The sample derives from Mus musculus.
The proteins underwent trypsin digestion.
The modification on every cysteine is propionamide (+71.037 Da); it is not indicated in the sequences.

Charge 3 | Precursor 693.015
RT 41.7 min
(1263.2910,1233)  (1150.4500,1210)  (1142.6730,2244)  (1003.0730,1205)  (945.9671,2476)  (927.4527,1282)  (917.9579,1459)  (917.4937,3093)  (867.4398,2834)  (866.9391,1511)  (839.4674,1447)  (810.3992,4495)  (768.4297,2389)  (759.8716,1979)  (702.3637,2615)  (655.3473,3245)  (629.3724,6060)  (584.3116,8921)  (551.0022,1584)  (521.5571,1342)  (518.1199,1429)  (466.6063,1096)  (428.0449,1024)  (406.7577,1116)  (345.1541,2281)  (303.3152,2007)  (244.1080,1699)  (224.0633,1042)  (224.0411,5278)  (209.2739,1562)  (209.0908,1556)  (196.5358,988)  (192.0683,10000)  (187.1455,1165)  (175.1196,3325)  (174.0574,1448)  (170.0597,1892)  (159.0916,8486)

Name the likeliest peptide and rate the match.
WGTLTDCVVMRDPQTKR (0.99)

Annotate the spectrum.
y1 (175.12) | y5 (629.37) | y11^2+ (702.36) | y12^2+ (759.87) | y13^2+ (810.40) | y14^2+ (866.94) | y16^2+ (945.97) | b2 (244.11) | b3 (345.15) | W immonium (159.09) | y14^2+ 13C (867.44)
Looks chimeric with: LDMGEALAPPSQR (2+), giving y5 (584.31) | y6 (655.35) | y7 (768.43) | y8 (839.47)